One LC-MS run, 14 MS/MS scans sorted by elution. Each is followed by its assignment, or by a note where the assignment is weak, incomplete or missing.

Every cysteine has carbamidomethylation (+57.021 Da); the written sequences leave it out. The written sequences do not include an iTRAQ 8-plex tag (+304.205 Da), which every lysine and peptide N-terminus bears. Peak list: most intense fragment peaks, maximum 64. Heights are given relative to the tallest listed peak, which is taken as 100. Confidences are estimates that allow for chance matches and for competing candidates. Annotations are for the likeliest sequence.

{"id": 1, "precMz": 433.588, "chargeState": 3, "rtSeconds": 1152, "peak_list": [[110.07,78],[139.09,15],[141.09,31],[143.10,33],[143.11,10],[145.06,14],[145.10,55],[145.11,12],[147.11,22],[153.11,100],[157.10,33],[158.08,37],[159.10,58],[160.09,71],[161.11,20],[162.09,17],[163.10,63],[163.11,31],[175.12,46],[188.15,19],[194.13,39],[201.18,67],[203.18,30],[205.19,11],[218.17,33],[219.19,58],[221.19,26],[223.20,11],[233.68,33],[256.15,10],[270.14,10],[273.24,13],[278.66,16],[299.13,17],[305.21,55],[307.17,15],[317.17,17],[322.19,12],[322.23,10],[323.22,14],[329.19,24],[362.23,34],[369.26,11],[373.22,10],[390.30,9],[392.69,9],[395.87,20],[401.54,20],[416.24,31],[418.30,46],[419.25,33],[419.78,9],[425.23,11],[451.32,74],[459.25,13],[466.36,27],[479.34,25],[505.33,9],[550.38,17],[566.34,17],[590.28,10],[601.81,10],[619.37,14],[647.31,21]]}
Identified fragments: y1 (451.32); tag ion (305.21); b1 (418.30); y2 (566.34); b4 (619.37); b2 (505.33); a1 (390.30)
ID: ISGGNDK 0.90
Neutral mass: 1297.742 Da
Residues the ladder does not order: none

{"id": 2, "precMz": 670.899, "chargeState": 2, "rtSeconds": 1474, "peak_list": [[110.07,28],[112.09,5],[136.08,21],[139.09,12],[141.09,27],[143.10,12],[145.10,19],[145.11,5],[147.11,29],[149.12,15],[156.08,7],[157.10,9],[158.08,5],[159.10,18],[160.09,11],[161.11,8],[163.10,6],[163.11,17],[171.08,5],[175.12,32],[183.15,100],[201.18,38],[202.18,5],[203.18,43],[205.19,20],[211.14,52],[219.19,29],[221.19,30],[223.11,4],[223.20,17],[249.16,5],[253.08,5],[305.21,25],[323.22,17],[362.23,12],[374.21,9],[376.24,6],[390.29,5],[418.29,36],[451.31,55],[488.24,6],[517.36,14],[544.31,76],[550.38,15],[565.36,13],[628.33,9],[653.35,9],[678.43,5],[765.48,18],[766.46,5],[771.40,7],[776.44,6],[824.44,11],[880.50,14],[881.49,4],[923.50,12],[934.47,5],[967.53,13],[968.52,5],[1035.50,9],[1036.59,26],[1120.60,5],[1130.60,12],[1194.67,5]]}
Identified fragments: y1 (451.31); b1 (418.29); tag ion (305.21); b2 (517.36); y2 (565.36); y6 (923.50); y5 (824.44); b5 (776.44); a1 (390.29)
ID: LVSGDNK 0.90
Neutral mass: 1339.783 Da
Residues the ladder does not order: S3-D5

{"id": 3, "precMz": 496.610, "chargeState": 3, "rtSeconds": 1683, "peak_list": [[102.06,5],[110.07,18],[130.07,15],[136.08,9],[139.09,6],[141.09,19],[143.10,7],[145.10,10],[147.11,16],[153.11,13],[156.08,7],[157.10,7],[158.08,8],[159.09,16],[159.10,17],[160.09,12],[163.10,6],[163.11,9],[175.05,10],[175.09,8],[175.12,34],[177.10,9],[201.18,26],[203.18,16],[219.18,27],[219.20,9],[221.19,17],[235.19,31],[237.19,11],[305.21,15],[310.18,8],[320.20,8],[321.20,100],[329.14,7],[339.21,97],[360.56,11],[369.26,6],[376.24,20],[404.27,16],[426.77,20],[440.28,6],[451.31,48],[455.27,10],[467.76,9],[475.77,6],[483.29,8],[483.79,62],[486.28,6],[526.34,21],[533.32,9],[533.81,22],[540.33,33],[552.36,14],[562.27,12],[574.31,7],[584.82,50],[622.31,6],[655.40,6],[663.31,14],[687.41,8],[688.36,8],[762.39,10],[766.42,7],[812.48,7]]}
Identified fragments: y1 (451.31); b1 (404.27); tag ion (305.21); b5 (762.39); b2 (533.32); y5-NH3 (766.42); y3 (655.40); immonium E (102.06)
ID: VEDGGAGFK 0.90
Neutral mass: 1486.808 Da
Residues the ladder does not order: D3-G5, G7-F8

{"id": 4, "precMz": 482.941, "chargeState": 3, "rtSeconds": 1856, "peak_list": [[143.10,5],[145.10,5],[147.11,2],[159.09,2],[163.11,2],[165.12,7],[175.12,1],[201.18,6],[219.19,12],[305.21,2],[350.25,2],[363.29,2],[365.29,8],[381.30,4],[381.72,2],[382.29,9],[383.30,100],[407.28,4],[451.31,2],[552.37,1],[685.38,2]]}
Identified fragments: b4++ (381.72); y6 (685.38); immonium W (159.09); y1 (175.12)
ID: RVSDGPWLGR 0.60
Neutral mass: 1445.801 Da

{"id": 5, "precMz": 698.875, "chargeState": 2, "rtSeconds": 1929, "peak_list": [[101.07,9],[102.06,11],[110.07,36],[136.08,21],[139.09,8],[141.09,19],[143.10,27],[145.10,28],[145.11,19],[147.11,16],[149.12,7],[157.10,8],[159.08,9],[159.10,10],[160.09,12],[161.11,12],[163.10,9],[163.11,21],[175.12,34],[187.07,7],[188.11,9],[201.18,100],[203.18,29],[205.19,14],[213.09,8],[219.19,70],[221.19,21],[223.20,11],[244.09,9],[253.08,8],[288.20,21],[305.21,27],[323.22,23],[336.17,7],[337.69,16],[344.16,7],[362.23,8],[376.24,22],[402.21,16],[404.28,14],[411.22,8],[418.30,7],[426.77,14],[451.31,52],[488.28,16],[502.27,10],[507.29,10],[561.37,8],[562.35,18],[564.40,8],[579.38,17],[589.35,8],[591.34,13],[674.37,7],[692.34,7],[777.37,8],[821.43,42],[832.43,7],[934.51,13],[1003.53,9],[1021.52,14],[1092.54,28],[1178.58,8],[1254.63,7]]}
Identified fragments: y1 (175.12); b1 (376.24); y2 (288.20); y4 (488.28); immonium E (102.06); b2 (507.29); y7 (777.37)
ID: AMISSDAEIR 0.90
Neutral mass: 1395.735 Da
Residues the ladder does not order: S4-D6, A7-E8

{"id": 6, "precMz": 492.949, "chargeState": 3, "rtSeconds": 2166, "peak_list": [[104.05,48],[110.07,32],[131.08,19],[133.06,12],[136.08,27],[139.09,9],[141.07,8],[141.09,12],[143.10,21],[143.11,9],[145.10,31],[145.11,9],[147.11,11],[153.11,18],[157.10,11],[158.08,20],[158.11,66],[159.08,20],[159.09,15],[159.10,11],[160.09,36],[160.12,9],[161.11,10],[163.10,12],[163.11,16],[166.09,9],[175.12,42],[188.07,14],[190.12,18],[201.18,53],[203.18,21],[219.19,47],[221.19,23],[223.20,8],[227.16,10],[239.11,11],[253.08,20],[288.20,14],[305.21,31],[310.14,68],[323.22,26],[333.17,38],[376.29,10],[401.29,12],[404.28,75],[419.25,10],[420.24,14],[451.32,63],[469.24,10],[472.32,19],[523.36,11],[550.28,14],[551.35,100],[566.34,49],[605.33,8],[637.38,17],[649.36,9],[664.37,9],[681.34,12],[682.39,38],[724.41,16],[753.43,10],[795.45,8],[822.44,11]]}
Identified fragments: b2 (551.35); b1 (404.28); y1 (451.32); y2 (566.34); immonium M (104.05); b3 (682.39); y3 (637.38); y4 (724.41); a2 (523.36); b5-H2O (822.44); a1 (376.29); b4 (753.43); y5 (795.45)
ID: VFMASADK 0.99
Neutral mass: 1475.825 Da
Residues the ladder does not order: none

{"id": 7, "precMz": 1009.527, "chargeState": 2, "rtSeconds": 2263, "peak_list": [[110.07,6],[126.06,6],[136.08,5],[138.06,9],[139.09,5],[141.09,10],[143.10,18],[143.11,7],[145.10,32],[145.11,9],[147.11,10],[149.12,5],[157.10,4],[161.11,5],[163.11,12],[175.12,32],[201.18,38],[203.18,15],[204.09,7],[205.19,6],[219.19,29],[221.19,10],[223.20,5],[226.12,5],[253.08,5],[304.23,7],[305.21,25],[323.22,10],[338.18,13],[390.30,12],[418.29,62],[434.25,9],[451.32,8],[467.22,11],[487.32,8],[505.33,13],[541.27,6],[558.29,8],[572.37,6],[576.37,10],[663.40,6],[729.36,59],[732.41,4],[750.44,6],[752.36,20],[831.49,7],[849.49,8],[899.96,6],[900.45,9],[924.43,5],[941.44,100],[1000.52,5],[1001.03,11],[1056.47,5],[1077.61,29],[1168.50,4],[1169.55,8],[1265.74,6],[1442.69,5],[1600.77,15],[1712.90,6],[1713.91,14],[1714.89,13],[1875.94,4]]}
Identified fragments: y9 (941.44); b1 (418.29); y7 (729.36); y1 (175.12); b8 (1077.61); y16 (1600.77); b2 (505.33); a1 (390.30); parent-NH3++ (1001.03); b3 (576.37); b6 (849.49); y11 (1169.55); b2-H2O (487.32); b6-H2O (831.49); b4 (663.40); b5 (750.44); y5-NH3 (541.27); y14 (1442.69); y10 (1056.47); y9-NH3 (924.43); parent-H2O++ (1000.52); internal PQ (226.12); b5-H2O (732.41)
ID: ISASSVLDPDGNPQSAR 0.99
Neutral mass: 2017.039 Da
Residues the ladder does not order: P9-D10, G11-A16

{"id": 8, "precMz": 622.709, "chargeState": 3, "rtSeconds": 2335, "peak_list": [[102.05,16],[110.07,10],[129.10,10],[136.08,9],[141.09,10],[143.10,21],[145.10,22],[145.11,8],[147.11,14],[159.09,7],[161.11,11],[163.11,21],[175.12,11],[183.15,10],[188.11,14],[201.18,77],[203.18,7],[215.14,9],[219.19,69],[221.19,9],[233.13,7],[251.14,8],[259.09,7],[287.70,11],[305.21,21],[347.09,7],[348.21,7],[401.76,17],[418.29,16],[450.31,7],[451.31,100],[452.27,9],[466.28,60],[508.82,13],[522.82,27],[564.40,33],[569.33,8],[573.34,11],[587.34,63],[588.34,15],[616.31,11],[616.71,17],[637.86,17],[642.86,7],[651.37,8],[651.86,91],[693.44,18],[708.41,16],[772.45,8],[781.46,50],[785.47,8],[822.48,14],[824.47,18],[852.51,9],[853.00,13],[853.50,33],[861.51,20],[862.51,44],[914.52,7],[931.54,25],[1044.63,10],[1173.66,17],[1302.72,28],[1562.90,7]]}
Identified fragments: y1 (451.31); b8++ (651.86); b7++ (587.34); b5++ (466.28); y2 (564.40); b8 (1302.72); b6++ (522.82); b5 (931.54); tag ion (305.21); y3 (693.44); parent-H2O+++ (616.71); y8-H2O++ (637.86); b7 (1173.66); b4++ (401.76); immonium E (102.05); b1 (418.29); b9++ (708.41); y4 (822.48); b2++ (287.70); b6 (1044.63); b4-NH3 (785.47); b5-NH3 (914.52); b8-H2O++ (642.86); internal EE (259.09)
ID: IRVEEIEEIK 0.99
Neutral mass: 1865.105 Da
Residues the ladder does not order: V3-E4

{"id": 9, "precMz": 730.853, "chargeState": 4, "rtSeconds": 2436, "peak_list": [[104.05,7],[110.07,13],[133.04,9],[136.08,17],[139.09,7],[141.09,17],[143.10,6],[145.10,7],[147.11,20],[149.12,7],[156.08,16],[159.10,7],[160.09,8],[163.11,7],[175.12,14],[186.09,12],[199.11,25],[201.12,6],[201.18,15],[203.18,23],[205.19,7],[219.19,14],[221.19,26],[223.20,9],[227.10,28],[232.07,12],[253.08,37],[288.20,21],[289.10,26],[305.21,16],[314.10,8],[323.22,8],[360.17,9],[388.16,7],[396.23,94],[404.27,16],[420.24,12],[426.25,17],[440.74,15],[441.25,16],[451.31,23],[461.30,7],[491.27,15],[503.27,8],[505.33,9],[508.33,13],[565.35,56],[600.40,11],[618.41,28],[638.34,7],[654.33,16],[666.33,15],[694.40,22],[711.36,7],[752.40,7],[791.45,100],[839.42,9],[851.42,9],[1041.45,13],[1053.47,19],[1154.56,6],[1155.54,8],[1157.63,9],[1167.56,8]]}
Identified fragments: y5 (791.45); y5++ (396.23); y3 (565.35); internal CAG (289.10); y1 (451.31); y4 (694.40); immonium Y (136.08); b3 (654.33); b2 (491.27); y2 (508.33); b1 (420.24); immonium C(cam) (133.04); b5 (839.42); immonium M (104.05); b4 (711.36); internal CAGV (388.16)
ID: DAYGQNDIDDSMICAGVPEGGK 0.90
Neutral mass: 2919.383 Da
Residues the ladder does not order: N6-V17

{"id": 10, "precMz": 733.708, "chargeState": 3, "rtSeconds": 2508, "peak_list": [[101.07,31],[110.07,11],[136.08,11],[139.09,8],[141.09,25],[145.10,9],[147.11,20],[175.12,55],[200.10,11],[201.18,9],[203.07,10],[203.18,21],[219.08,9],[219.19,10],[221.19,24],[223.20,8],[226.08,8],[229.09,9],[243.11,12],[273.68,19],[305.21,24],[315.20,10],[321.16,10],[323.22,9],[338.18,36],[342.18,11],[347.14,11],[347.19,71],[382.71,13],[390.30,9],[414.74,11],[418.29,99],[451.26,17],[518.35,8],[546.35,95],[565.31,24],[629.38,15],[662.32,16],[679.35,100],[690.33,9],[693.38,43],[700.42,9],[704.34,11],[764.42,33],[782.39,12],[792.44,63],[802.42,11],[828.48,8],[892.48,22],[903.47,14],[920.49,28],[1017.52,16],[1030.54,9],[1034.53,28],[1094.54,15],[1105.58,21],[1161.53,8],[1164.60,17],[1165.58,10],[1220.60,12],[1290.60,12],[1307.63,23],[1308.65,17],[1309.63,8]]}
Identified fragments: y5 (679.35); b1 (418.29); b2 (546.35); y6 (792.44); y1 (175.12); b3 (693.38); y2 (338.18); b4 (764.42); immonium Q (101.07); y8 (1034.53); y7 (920.49); y4 (565.31); y11 (1307.63); b5 (892.48); y9 (1105.58); y3 (451.26); y5-NH3 (662.32); y8-NH3 (1017.52); b7 (1094.54); y7-NH3 (903.47); y11-NH3 (1290.60); y10 (1220.60); internal NQ (243.11); immonium Y (136.08); internal QM(ox)A (347.14); internal INN (342.18); internal AQ (200.10); internal SD (203.07); y2-NH3 (321.16); b8 (1165.58); internal NN (229.09); b7-CH4SO (1030.54); internal M(ox)A (219.08); a1 (390.30); a2 (518.35); b5-CH4SO (828.48)
ID: LQM(ox)AQSDANQINNLYR 0.99
Neutral mass: 2198.102 Da
Residues the ladder does not order: none

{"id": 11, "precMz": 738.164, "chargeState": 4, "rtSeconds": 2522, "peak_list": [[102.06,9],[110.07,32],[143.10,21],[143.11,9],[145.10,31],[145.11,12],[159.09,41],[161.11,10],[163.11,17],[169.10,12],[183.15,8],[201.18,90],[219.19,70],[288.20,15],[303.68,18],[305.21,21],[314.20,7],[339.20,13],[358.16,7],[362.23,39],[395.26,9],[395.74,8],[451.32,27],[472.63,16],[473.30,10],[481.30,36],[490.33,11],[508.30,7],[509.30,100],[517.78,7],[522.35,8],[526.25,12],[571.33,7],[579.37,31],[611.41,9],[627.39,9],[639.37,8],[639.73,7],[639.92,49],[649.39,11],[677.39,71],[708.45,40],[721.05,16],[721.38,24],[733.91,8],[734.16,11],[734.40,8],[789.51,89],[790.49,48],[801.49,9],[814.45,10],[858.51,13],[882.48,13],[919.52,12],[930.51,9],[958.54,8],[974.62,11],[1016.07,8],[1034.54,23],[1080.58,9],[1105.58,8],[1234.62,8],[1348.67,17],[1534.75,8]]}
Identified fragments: b2 (509.30); y5 (789.51); b4 (677.39); y7++ (639.92); immonium W (159.09); y8++ (708.45); b1 (362.23); a2 (481.30); immonium H (110.07); y3 (579.37); y1 (451.32); b14+++ 13C (721.38); b7 (1034.54); tag ion (305.21); b10 (1348.67); y8+++ (472.63); b14+++ (721.05); y10++ (858.51); internal PLGA (339.20); b6 (919.52); internal PAIED (526.25); internal PA (169.10); internal GK (490.33); parent-NH3++++ 13C (734.16); a4 (649.39); y17+++ (814.45); y6++ (611.41); internal HGK (627.39); y9++ (801.49); y14++ (1080.58); y5++ (395.26); immonium E (102.06); b8 (1105.58); parent-NH3++++ 13C2 (734.40); y12+++ (639.37); y12++ (958.54); b9 (1234.62); y13++ (1016.07); parent-NH3++++ (733.91); y2 (522.35); b11 (1534.75); internal IED (358.16)
ID: GFPAIEDAENWHGKPLGAK 0.99
Neutral mass: 2948.627 Da
Residues the ladder does not order: P3-A4, P15-L16

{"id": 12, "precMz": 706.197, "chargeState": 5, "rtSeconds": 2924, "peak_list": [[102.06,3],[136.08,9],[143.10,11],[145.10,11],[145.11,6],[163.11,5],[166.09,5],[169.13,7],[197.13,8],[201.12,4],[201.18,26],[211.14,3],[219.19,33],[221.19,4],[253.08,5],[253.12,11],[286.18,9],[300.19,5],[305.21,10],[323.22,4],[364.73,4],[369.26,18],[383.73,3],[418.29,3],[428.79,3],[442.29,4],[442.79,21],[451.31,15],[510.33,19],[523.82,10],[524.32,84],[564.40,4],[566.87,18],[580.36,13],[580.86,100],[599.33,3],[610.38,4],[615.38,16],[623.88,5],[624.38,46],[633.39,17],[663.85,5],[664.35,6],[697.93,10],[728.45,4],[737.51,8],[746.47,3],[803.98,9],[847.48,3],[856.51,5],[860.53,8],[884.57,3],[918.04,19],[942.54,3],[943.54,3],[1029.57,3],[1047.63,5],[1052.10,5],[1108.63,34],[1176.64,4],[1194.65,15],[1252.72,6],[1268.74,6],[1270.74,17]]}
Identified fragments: y1 (451.31); immonium Y (136.08); y13++ (1052.10); y2 (564.40); b5-H2O++ (383.73); immonium E (102.06)
ID: HAVATINGQEVPVYDAIKDDAFLK 0.60
Neutral mass: 3525.949 Da

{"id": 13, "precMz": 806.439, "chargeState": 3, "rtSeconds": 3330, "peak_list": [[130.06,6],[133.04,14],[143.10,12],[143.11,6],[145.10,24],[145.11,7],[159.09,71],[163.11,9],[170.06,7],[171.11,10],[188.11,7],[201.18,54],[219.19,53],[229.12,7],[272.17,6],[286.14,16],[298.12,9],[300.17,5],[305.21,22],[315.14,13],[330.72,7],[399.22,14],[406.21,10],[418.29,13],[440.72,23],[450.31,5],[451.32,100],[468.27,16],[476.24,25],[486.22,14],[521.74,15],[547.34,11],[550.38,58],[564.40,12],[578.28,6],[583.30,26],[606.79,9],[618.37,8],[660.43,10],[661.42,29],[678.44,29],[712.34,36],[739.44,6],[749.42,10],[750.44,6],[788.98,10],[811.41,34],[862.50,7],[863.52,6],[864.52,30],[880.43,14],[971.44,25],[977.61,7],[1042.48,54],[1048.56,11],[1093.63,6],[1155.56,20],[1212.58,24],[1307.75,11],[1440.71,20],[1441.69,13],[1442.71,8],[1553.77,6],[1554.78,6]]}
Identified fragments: y1 (451.32); immonium W (159.09); y2 (550.38); b6 (1042.48); b3 (712.34); b4 (811.41); y4 (864.52); y3-NH3 (661.42); y3 (678.44); b2 (583.30); b5 (971.44); b8 (1212.58); tag ion (305.21); b7 (1155.56); b10 (1440.71); b1 (468.27); internal GLD (286.14); internal LGLD (399.22); immonium C(cam) (133.04); internal WQ (315.14); y3-H2O (660.43); internal LG (171.11); internal EV (229.12); y5 (977.61); b11 13C (1554.78); b11 (1553.77); internal LW (300.17)
ID: YDEVCALGLDLWQVK 0.99
Neutral mass: 2416.295 Da
Residues the ladder does not order: L9-D10

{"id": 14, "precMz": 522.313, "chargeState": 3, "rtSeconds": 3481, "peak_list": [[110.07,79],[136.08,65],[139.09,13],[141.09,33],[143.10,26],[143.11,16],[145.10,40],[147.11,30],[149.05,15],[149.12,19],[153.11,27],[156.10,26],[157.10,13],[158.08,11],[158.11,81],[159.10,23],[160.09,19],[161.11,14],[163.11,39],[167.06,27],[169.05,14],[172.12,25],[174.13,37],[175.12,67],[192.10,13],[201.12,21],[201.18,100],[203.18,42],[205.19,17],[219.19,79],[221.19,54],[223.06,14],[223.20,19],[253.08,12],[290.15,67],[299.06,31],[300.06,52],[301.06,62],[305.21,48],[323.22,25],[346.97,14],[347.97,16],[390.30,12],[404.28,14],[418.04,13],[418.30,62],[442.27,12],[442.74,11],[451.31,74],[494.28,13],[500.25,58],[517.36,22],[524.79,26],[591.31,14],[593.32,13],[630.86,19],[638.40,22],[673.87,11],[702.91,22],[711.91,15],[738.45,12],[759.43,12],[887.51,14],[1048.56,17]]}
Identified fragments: y1 (175.12); y2 (290.15); b1 (418.30); y6++ (524.79); b6++ (638.40); b2 (517.36); y6 (1048.56); a1 (390.30)
ID: LVPNKDDR 0.95
Neutral mass: 1563.917 Da
Residues the ladder does not order: P3-D6

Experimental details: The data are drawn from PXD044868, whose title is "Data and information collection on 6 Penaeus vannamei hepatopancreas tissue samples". The sample originates from Penaeus vannamei. Sample details: material: hepatopancreas; treatment: white spot syndrome virus infection; time: 12 h post infection. Protease for the digest: trypsin. These spectra were measured on Q Exactive HF.